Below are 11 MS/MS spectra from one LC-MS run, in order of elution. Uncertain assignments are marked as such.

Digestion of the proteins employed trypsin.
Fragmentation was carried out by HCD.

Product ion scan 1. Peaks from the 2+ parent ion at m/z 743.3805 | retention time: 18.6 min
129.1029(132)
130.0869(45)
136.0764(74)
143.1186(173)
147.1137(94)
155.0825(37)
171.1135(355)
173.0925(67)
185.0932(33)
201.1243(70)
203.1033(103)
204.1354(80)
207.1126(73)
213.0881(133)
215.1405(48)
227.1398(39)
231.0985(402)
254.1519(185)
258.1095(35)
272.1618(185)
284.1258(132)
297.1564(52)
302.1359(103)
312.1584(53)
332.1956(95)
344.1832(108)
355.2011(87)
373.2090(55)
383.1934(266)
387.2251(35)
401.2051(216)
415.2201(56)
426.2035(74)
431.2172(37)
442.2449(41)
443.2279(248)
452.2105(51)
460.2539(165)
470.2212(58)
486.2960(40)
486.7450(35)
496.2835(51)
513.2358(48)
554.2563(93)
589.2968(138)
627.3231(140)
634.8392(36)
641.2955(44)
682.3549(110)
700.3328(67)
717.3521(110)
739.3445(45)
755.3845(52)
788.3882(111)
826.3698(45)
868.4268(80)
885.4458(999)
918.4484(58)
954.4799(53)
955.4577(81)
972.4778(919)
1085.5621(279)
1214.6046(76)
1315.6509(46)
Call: not identified
Measured neutral mass: 1484.746 Da

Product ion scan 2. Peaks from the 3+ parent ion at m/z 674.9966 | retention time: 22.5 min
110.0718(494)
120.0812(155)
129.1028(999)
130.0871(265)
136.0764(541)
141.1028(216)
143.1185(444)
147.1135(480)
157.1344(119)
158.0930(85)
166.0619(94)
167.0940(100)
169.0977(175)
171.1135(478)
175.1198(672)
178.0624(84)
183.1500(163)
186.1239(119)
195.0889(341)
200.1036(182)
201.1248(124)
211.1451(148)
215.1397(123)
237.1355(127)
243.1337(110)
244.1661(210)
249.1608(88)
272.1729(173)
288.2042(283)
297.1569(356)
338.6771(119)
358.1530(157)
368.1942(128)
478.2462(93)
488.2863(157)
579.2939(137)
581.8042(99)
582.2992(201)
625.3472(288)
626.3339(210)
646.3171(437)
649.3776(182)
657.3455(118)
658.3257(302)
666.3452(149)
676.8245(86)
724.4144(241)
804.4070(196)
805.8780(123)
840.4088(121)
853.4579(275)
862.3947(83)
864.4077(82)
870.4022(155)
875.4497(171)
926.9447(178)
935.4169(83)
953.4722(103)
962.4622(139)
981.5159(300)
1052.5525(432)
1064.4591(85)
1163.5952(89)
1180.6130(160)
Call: not identified
Measured neutral mass: 2021.968 Da

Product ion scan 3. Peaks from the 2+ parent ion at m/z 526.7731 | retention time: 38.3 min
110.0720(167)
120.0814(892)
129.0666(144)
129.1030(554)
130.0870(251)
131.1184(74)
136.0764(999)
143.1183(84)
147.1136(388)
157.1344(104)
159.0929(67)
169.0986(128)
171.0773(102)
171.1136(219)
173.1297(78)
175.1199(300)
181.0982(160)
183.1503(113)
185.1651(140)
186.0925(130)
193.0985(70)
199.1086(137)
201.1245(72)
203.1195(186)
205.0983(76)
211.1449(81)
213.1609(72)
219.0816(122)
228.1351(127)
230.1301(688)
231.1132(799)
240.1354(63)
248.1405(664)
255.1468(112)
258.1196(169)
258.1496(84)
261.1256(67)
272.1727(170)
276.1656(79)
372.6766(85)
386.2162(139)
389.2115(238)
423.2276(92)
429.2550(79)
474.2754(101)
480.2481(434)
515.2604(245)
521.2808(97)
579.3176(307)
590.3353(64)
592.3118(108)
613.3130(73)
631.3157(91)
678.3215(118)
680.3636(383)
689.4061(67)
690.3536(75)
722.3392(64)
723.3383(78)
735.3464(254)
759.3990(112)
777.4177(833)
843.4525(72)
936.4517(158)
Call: QFPTVGFEK - 0.98
Calculated mass: 1051.5338 Da; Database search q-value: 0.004; Measured neutral mass: 1051.532 Da; Order not fixed by the main ion series: Q1-F2, F7-E8
Marked peaks: 120.08 F immonium; 777.42 y7; 248.14 a2; 129.10 y1-H2O; 480.25 y4; 147.11 y1; 680.36 y6; 579.32 y5; 130.09 y1-NH3; 389.21 y7^2; 759.40 y7-H2O; 423.23 y3; 631.32 int. PTVGFE; 258.15 y2-H2O

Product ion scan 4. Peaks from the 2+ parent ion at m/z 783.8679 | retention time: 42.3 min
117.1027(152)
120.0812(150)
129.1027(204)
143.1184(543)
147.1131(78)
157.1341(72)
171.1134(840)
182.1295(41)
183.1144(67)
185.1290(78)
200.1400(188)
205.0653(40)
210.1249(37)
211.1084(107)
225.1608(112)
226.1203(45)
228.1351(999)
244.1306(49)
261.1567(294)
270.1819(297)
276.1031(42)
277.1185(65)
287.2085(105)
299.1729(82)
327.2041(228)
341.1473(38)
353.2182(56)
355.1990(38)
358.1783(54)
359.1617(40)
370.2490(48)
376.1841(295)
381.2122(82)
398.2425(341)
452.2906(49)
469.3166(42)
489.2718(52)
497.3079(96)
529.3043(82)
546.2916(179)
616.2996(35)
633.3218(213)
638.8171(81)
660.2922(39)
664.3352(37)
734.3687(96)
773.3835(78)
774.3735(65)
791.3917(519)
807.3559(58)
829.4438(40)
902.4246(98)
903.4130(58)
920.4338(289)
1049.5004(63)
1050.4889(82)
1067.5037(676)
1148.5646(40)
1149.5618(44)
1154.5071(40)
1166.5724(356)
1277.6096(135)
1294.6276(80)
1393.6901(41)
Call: unknown
Measured neutral mass: 1565.721 Da
Seems to contain ions of: AVVQVFEGTSGIDNK, 2+, precursor 782.40. Ions: 147.11 y1; 171.11 b2; 261.16 y2; 270.18 b3; 376.18 y3; 398.24 b4; 497.31 b5; 546.29 y5; 633.32 y6; 734.37 y7; 791.39 y8; 920.43 y9; 1067.50 y10; 1166.57 y11; 1294.63 y12; 1393.69 y13

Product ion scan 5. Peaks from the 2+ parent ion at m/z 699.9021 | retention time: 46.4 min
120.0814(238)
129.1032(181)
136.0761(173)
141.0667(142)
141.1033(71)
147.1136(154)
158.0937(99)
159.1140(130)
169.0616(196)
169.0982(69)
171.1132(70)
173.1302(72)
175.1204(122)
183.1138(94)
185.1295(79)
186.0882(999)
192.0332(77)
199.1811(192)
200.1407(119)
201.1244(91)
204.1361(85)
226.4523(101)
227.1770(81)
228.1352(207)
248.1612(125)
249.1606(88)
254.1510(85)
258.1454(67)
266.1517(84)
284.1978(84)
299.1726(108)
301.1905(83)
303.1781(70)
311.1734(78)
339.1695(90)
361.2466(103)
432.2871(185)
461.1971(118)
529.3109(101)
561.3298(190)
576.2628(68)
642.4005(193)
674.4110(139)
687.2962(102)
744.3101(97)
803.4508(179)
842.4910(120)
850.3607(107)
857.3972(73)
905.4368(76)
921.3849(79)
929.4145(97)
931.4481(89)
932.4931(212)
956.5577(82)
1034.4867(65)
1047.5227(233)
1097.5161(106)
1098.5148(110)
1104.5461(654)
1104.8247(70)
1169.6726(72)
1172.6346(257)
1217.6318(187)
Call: ILSESNILSAPVR - 0.80
Measured neutral mass: 1397.790 Da
Marked peaks: 1172.63 y11; 642.40 y6; 199.18 a2; 175.12 y1; 529.31 y5; 158.09 y1-NH3; 956.56 y9; 227.18 b2

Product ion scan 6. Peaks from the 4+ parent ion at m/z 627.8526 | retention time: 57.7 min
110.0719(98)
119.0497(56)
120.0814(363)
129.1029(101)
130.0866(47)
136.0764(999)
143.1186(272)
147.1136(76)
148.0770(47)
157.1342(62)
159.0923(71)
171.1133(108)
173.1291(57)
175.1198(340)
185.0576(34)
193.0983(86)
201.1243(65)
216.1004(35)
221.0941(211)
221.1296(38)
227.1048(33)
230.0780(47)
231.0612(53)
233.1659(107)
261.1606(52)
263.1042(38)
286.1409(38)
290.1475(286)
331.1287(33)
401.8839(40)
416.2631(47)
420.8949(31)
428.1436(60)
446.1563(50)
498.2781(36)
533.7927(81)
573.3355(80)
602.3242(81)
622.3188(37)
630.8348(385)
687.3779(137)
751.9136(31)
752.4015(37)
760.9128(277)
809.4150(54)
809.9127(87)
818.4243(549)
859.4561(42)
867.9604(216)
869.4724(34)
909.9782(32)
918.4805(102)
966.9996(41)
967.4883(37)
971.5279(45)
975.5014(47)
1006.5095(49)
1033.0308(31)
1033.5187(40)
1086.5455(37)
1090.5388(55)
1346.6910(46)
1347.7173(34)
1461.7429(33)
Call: no confident match
Measured neutral mass: 2507.381 Da

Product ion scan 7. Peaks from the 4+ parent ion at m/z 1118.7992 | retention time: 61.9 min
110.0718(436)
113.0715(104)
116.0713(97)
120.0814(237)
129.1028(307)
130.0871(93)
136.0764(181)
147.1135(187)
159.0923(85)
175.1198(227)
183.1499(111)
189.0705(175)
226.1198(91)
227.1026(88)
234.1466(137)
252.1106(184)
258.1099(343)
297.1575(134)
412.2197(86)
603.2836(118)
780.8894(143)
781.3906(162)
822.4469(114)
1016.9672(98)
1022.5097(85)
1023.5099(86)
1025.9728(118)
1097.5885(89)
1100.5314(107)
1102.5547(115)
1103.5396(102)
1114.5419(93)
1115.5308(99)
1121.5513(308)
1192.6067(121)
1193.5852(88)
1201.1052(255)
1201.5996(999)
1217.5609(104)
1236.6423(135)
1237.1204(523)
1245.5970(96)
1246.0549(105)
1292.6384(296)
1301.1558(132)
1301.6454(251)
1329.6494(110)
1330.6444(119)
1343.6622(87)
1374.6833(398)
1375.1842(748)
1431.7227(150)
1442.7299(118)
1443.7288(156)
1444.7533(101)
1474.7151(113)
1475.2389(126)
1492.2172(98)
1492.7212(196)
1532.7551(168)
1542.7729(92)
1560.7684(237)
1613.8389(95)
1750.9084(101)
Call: no peptide assigned
Measured neutral mass: 4471.168 Da

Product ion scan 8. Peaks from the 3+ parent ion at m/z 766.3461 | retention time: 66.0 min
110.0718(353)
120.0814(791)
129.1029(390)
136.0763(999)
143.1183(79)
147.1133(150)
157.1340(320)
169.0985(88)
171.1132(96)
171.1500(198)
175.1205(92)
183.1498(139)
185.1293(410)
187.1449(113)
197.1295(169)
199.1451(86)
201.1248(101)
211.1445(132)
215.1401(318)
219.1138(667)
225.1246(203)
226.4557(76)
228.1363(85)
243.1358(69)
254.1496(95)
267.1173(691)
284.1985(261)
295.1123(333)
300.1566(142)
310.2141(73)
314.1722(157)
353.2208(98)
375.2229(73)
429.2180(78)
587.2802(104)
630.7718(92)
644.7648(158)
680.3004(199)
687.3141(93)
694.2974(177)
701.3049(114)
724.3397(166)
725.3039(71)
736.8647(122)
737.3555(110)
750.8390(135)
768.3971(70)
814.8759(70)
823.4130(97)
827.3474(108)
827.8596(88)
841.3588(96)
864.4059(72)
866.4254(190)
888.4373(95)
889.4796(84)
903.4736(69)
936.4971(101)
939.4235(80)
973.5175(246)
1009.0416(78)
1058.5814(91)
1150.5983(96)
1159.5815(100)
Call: unidentified
Measured neutral mass: 2296.016 Da

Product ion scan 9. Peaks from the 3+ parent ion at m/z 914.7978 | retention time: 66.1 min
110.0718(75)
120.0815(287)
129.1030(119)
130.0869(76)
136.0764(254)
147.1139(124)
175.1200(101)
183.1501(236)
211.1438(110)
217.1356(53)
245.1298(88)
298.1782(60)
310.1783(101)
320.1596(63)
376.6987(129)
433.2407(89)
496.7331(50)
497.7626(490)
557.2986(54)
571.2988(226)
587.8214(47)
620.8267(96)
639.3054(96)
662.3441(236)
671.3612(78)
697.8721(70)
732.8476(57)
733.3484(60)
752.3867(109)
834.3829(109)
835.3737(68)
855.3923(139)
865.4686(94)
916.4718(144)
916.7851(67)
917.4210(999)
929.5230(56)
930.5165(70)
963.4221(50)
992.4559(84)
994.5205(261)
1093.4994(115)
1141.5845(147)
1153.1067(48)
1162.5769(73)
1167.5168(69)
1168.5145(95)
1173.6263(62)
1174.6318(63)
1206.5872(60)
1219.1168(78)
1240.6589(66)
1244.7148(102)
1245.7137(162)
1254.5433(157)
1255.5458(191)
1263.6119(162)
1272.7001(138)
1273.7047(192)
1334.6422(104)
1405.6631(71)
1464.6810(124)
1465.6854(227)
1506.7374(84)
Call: no peptide assigned
Measured neutral mass: 2741.372 Da

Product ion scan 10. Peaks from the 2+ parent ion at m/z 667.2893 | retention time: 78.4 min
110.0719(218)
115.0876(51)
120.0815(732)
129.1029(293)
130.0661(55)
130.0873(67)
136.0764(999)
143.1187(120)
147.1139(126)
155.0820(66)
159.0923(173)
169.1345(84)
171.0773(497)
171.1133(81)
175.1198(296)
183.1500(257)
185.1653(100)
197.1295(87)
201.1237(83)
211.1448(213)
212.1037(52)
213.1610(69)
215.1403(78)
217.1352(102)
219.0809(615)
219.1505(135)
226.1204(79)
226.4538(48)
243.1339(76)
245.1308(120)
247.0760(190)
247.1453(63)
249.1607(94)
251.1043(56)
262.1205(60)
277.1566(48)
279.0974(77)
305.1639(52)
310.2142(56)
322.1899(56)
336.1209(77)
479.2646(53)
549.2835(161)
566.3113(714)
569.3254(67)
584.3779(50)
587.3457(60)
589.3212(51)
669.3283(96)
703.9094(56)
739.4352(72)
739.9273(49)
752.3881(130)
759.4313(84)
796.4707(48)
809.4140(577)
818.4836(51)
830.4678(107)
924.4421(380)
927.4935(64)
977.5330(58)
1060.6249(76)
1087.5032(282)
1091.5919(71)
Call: unknown
Measured neutral mass: 1332.564 Da

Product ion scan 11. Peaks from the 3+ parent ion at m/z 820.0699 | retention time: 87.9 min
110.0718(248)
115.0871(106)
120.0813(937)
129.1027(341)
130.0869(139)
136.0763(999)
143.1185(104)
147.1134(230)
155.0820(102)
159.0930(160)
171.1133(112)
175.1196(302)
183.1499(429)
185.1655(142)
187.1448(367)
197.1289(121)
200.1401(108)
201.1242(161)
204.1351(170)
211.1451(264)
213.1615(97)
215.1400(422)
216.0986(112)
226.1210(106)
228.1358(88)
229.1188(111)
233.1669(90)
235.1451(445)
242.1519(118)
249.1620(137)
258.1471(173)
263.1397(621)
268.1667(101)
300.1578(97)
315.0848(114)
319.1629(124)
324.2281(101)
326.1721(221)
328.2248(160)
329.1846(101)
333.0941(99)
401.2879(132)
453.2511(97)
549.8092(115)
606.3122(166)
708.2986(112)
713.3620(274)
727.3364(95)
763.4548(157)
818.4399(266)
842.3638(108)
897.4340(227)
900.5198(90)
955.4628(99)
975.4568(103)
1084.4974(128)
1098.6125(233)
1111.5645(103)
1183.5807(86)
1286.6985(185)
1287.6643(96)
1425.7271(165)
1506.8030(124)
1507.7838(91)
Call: no reliable match
Measured neutral mass: 2457.188 Da